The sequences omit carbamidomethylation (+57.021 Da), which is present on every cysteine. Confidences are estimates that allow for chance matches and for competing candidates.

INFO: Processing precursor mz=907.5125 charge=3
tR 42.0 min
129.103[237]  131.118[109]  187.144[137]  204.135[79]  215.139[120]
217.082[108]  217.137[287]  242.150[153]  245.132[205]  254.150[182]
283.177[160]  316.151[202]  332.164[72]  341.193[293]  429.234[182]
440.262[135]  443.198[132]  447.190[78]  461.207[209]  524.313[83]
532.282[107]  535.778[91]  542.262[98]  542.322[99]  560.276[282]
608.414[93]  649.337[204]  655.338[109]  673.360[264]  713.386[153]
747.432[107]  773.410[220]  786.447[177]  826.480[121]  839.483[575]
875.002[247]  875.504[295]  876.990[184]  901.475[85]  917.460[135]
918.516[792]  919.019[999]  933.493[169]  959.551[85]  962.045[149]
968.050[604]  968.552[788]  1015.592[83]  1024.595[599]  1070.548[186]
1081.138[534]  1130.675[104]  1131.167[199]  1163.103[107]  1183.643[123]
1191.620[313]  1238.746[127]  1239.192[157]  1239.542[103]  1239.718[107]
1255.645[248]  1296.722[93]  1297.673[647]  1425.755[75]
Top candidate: MLSEVLLVSAPGKVILHGEHAVVHGK
ID confidence: 99%
Formula: C123H206N34O33S
Mass error: -1.9 ppm
Residues whose order the peaks leave open: M1-L2, P11-V14, G18-E19, H20-V22, G25-K26
Peak labels:
  919.02 y18^2 13C
  918.52 y18^2
  968.55 y19^2 13C
  968.05 y19^2
  1024.60 y20^2
  839.48 y16^2
  1081.14 y21^2
  875.50 y17^2 13C
  341.19 y3
  217.14 a2
  560.28 b5
  673.36 b6
  875.00 y17^2
  129.10 y1-18
  461.21 b4
  245.13 b2
  316.15 internal SEV
  1131.17 y22^2 13C
  1070.55 y10
  429.23 internal LSEV
  786.45 b7
  933.49 y9
  283.18 internal PGK
  440.26 y4
  443.20 b4-18
  1183.64 y11
  217.08 internal SE
  532.28 a5
  747.43 y7
  1130.68 y22^2
  542.26 b5-18
  608.41 internal PGKVIL
  1296.72 y12
  535.78 y10^2
  1015.59 y20-18^2
  204.14 y2
  332.16 b3

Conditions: The sample was obtained from Homo sapiens. Enzyme used for proteolysis: trypsin. The peptide ions were fragmented by HCD.